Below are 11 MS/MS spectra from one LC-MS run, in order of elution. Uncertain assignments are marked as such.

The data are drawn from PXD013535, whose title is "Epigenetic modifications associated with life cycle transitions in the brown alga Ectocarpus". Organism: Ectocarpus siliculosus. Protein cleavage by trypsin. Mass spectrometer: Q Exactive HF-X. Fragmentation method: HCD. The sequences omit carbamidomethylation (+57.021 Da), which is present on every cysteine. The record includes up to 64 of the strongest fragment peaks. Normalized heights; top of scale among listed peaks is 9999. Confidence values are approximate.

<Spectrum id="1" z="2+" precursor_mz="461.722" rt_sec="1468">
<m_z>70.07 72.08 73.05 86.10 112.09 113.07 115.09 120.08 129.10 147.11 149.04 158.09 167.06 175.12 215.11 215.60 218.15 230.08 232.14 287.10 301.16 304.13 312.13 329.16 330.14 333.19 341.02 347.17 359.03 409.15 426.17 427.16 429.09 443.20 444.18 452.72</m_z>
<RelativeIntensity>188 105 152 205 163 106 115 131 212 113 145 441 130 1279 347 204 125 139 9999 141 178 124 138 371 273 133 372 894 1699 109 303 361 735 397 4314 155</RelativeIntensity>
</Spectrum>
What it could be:
1) QENAFSAR (probable)
Ion assignments: 175.12 is y1, 158.09 is y1-NH3, 112.09 is immonium R-NH3, 452.72 is p-H2O(2+), 333.19 is y3, 120.08 is immonium F

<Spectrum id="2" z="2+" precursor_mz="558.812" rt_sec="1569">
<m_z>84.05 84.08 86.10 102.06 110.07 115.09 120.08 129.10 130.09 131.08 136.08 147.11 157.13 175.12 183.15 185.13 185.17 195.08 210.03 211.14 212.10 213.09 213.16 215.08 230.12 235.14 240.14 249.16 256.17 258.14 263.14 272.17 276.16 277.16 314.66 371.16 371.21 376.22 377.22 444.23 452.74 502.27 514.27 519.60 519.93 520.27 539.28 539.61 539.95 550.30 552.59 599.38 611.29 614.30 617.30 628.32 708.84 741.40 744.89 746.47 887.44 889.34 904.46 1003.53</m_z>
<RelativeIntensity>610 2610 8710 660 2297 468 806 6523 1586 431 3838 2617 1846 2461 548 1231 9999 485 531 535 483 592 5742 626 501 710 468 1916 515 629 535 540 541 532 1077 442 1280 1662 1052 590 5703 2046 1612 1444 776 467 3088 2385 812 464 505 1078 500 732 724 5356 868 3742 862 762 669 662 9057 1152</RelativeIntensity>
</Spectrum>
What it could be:
1) IVYINHTTR (secure)
Ion assignments: 185.17 is a2, 904.46 is y7, 86.10 is immonium L/I, 213.16 is b2, 452.74 is y7(2+), 628.32 is y5, 136.08 is immonium Y, 741.40 is y6, 175.12 is y1, 110.07 is immonium H, 502.27 is y8(2+), 249.16 is internal YI-CO, 376.22 is b3, 514.27 is y4, 371.21 is y6(2+), 1003.53 is y8, 314.66 is y5(2+), 377.22 is y3, 235.14 is internal VY-CO, 887.44 is y7-NH3, 444.23 is y7-NH3(2+), 263.14 is internal VY, 277.16 is internal YI, 611.29 is y5-NH3, 550.30 is p-NH3(2+)

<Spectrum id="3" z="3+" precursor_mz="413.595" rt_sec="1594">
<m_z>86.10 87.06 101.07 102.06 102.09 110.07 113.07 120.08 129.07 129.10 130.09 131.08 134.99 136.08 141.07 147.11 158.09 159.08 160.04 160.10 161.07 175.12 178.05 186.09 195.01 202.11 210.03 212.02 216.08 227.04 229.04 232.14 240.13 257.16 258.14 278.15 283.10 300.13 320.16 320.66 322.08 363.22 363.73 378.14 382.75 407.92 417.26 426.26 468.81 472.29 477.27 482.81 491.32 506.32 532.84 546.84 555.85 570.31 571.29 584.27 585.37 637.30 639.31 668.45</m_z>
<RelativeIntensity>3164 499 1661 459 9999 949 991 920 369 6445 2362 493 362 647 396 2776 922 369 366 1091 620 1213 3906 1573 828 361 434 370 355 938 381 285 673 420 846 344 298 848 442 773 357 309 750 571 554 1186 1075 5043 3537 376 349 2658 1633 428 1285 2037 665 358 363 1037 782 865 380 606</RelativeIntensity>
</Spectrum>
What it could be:
1) RRPLIGASLQK (probable)
Ion assignments: 129.10 is y1-H2O, 426.26 is b8(2+), 86.10 is immonium L/I, 147.11 is y1, 482.81 is b9(2+), 130.09 is y1-NH3, 546.84 is b10(2+), 101.07 is immonium Q, 532.84 is y10-H2O(2+), 407.92 is p-NH3(3+), 417.26 is b8-H2O(2+), 258.14 is y2-NH3, 382.75 is b7(2+), 506.32 is b4-NH3, 257.16 is y2-H2O

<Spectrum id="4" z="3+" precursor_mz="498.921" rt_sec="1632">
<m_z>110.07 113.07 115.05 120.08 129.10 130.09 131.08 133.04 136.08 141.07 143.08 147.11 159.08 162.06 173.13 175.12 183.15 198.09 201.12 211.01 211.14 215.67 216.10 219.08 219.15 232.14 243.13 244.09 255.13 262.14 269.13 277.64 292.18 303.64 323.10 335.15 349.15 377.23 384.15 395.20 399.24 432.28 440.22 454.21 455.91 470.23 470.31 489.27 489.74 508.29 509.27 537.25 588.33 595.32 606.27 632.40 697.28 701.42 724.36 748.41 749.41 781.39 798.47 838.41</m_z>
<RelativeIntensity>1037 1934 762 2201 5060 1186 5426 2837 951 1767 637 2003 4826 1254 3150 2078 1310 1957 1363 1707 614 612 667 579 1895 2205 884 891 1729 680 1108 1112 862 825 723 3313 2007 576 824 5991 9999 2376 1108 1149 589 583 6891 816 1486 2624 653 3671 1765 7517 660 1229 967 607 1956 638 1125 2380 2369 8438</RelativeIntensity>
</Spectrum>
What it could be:
1) NREHCPIVNLDK (probable)
Ion assignments: 129.10 is y1-H2O, 537.25 is b4, 133.04 is immonium C(cam), 798.47 is y7, 349.15 is b5(2+), 147.11 is y1, 588.33 is y5, 130.09 is y1-NH3, 454.21 is b7(2+), 269.13 is b4(2+), 110.07 is immonium H, 697.28 is b5, 489.27 is y4, 262.14 is y2, 701.42 is y6

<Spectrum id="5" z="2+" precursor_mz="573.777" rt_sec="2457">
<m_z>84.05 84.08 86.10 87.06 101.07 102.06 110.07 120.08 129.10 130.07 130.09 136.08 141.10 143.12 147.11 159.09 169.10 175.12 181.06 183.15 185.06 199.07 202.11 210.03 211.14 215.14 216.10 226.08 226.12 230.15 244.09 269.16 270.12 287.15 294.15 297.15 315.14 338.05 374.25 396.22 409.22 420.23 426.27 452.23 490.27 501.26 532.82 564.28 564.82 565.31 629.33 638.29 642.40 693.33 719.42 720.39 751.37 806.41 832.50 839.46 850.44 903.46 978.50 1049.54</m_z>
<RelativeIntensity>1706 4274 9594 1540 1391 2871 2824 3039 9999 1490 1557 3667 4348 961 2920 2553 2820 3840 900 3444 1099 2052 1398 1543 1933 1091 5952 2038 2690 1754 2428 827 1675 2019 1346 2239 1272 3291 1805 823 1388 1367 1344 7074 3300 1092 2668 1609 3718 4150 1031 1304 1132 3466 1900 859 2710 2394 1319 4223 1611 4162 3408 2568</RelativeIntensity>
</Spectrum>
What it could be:
1) NEPLEEM[Oxidation]LR (secure)
Ion assignments: 86.10 is immonium L/I, 452.23 is y7(2+), 216.10 is a2, 839.46 is y7-CH4SO, 903.46 is y7, 175.12 is y1, 693.33 is y5, 102.06 is immonium E, 244.09 is b2, 806.41 is y6, 226.08 is b2-H2O, 84.05 is immonium E-H2O, 564.28 is y4, 87.06 is a1, 420.23 is y7-CH4SO(2+), 629.33 is y5-CH4SO

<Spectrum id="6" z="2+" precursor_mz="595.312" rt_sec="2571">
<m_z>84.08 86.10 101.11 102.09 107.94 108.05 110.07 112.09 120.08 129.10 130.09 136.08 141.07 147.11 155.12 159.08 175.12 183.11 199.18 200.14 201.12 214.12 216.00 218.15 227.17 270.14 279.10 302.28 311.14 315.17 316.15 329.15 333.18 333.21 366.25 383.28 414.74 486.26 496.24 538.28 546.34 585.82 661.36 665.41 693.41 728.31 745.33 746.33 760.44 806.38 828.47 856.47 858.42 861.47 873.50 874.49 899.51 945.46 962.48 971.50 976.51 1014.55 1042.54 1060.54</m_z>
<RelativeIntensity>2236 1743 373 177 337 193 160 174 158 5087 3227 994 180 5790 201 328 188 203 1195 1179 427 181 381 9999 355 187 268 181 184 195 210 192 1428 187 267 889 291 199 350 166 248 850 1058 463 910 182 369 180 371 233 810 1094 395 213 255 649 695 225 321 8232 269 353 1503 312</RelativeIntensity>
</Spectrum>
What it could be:
1) GGVDTVSSLAQR (probable)
Ion assignments: 86.10 is immonium L/I, 661.36 is y6, 760.44 is y7, 976.51 is y9, 329.15 is b4, 175.12 is y1, 311.14 is b4-H2O, 214.12 is b3, 112.09 is immonium R-NH3

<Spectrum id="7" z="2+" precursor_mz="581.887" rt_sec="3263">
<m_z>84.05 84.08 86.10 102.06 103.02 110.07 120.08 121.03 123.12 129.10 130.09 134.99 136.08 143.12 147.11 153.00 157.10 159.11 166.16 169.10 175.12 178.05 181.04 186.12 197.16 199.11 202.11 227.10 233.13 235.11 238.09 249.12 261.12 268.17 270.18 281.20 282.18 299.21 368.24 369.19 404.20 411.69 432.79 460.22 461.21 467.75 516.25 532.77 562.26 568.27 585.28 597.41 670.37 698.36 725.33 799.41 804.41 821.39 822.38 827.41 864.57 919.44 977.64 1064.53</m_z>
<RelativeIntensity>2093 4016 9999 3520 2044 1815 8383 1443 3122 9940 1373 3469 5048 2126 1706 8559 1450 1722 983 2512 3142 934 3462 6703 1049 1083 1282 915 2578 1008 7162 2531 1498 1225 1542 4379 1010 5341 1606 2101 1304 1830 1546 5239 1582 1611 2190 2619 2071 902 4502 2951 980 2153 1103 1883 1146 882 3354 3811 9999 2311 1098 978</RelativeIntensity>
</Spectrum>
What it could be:
1) GKLPAVPIIVR (probable)
Ion assignments: 86.10 is immonium L/I, 864.57 is y8, 186.12 is b2, 299.21 is b3, 281.20 is b3-H2O, 84.08 is immonium K-NH3, 175.12 is y1, 597.41 is y5, 169.10 is b2-NH3, 432.79 is y8(2+), 268.17 is internal PAV, 977.64 is y9, 282.18 is b3-NH3

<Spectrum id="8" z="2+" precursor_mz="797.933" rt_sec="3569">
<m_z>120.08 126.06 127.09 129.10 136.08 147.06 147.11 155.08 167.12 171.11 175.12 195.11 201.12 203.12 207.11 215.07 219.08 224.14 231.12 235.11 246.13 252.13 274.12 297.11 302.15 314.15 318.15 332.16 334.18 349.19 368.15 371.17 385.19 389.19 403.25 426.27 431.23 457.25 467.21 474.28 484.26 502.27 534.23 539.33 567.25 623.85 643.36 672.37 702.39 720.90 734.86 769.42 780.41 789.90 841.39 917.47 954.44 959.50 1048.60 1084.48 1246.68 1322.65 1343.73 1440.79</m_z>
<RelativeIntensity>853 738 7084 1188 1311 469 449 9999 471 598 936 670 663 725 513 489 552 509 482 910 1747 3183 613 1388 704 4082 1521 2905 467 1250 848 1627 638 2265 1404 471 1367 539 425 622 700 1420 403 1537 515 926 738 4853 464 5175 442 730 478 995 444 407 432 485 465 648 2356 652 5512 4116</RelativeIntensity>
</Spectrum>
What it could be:
1) GPPPPTGEAQYVILR (probable)
Ion assignments: 155.08 is b2, 127.09 is a2, 1343.73 is y12, 720.90 is y13(2+), 672.37 is y12(2+), 1440.79 is y13, 252.13 is b3, 1246.68 is y11, 136.08 is immonium Y, 349.19 is b4, 175.12 is y1, 623.85 is y11(2+), 769.42 is y14(2+), 195.11 is internal PP, 224.14 is a3, 167.12 is internal PP-CO

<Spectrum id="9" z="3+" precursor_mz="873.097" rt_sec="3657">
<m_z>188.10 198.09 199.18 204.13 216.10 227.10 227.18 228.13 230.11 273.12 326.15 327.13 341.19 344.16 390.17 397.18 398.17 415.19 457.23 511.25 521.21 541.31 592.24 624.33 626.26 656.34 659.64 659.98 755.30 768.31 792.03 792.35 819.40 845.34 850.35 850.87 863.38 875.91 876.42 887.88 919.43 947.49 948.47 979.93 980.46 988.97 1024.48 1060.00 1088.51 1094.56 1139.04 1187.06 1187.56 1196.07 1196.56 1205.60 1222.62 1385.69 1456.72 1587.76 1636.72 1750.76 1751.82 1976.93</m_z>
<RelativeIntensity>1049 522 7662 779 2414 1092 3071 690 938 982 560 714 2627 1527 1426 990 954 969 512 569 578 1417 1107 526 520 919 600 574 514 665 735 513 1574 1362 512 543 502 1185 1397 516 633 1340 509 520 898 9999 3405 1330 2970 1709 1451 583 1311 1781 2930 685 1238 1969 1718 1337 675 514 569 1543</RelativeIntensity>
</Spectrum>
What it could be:
1) LINTGAAPEYMAYQFKYDTVHGK (secure)
Ion assignments: 988.97 is y16(2+), 199.18 is a2, 1024.48 is y17(2+), 227.18 is b2, 1088.51 is y19(2+), 216.10 is internal NT, 1385.69 is y11, 1196.07 is y21(2+), 1456.72 is y12, 1094.56 is y9, 819.40 is y7, 1976.93 is y16, 344.16 is internal NTGA, 1139.04 is b20(2+), 390.17 is internal PEY, 541.31 is y5, 876.42 is y14(2+) iso1, 947.49 is y8, 1587.76 is y13, 1060.00 is y18(2+), 1187.56 is y21-H2O(2+) iso1, 1222.62 is y10, 875.91 is y14(2+), 592.24 is internal PEYMA, 227.10 is internal PE, 188.10 is internal NT-CO, 273.12 is internal NTG, 230.11 is internal TGA, 656.34 is y6, 204.13 is y2, 228.13 is internal IN, 1205.60 is y10-NH3, 1187.06 is y21-H2O(2+), 521.21 is internal PEYM, 624.33 is b7-NH3, 198.09 is internal NT-H2O

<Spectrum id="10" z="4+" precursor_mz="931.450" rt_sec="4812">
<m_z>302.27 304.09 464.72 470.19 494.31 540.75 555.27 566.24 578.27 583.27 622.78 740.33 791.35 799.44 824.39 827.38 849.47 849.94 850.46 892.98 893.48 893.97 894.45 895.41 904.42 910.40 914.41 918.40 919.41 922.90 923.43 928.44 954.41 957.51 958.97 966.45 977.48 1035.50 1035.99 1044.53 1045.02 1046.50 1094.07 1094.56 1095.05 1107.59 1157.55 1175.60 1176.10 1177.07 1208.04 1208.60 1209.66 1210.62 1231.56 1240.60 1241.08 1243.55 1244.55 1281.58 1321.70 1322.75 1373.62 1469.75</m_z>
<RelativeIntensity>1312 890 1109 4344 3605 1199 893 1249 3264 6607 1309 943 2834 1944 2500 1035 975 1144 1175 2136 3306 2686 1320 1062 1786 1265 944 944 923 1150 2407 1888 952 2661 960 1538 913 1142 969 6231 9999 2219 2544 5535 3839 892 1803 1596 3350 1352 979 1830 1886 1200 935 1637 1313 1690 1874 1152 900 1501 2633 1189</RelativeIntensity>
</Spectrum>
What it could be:
1) NPEEIPFTSTGAEYVCESTGAFLTEEK[Methyl]VQPHLK (uncertain)
2) NPEEIPFTSTGAEYVCE[Methyl]STGAFLTEEKVQPHLK (outside chance)
Ion assignments, taking the likeliest candidate: 1045.02 is y18(2+) iso1, 583.27 is b5, 1044.53 is y18(2+), 1094.56 is y19(2+) iso1, 470.19 is b4, 494.31 is y4, 1176.10 is y20(2+) iso1, 1373.62 is b13, 1094.07 is y19(2+), 928.44 is b8, 1175.60 is y20(2+), 566.24 is b5-NH3

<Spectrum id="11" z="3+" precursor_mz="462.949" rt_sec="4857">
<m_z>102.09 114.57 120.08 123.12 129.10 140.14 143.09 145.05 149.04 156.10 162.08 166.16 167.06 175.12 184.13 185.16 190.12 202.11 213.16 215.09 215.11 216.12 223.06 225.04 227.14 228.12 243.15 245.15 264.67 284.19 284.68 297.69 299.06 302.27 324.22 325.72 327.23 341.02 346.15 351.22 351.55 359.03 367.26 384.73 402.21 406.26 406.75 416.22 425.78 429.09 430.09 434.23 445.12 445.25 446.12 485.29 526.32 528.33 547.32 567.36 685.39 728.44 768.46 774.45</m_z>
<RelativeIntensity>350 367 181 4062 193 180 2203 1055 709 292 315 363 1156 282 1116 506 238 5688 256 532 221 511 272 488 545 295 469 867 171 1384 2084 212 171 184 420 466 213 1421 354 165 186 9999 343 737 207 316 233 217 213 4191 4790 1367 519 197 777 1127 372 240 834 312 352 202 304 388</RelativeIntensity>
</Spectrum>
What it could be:
1) LVSSLLGAVIGTTR (probable)
Ion assignments: 434.23 is y4, 547.32 is y5, 185.16 is a2, 774.45 is y8, 175.12 is y1, 213.16 is b2, 416.22 is y4-H2O